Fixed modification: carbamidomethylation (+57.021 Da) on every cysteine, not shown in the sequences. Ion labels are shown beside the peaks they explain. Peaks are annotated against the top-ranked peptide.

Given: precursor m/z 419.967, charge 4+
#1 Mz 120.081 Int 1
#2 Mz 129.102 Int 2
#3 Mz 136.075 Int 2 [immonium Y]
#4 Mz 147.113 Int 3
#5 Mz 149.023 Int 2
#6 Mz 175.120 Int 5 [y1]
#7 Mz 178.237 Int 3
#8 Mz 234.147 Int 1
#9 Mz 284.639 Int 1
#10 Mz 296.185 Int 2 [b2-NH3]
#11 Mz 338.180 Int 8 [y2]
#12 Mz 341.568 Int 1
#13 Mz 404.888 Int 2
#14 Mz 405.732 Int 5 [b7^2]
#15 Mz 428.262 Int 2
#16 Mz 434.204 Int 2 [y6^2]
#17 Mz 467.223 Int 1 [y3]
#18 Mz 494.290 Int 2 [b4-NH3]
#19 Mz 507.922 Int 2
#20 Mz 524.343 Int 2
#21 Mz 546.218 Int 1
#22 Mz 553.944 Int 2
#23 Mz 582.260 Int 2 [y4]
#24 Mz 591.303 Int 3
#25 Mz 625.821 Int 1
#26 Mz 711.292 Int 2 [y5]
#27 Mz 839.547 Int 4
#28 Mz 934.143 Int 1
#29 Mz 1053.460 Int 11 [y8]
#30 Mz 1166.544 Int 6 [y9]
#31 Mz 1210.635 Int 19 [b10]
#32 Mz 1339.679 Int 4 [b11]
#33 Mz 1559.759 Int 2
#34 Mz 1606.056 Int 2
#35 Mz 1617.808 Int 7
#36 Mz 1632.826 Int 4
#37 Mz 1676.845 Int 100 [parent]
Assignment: RRPTIADREDEYR, probability 99%
Modifications: none
Bonds covered: 8 of 12
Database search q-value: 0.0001
Precursor neutral mass: 1675.839 Da
Stretches of unproven order: R1-T4, A6-D7

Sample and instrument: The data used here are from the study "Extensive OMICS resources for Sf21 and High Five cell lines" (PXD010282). Organisms in this study: Spodoptera frugiperda and Trichoplusia ni. Sample conditions: strain: High Five; material: cells; extract: tryptic peptides, high pH reversed-phase prefractionated; method: MaxQuant Andromeda peak list, HCD FTMS. Protein cleavage by trypsin. The software merged each recognised isotope cluster into one peak at charge 1.